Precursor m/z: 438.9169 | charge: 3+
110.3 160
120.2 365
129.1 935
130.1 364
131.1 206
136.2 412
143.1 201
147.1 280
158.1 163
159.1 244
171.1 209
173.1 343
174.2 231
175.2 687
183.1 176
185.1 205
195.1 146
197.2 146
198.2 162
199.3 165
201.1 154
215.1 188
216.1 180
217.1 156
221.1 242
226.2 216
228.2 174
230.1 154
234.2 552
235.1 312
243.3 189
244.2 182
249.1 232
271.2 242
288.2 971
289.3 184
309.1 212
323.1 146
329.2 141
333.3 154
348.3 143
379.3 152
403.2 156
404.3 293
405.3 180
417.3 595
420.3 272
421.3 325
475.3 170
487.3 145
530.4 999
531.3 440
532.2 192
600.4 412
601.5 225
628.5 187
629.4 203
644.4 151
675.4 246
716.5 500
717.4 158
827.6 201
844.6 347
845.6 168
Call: LNDKQSVLEIR (0.99)
Modified residues: none
Elemental formula: C56H99N17O19
Monoisotopic mass: 1313.7303 Da
Error: -1.1 ppm
Bond coverage: 8 of 10
Measured neutral mass: 1313.729 Da
Peak assignments: 158.1 y1-NH3, 175.2 y1, 228.2 b2, 271.2 y2-NH3, 288.2 y2, 417.3 y3, 530.4 y4, 531.3 y4+i, 629.4 y5, 716.5 y6, 717.4 y6+i, 827.6 y7-NH3, 844.6 y7, 845.6 y7+i

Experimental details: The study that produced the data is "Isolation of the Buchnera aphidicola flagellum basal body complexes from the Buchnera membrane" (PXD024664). The sample was obtained from Buchnera aphidicola str. APS (Acyrthosiphon pisum). Sample details: strain: APS (symbiont of Acyrthosiphon pisum); material: Buchnera cells isolated from pea aphids; host: Acyrthosiphon pisum line LSR1, 4th instar. For digestion, trypsin was used. The instrument in this experiment was Orbitrap Fusion. MS2 resolution: low (0.5 m/z tolerance).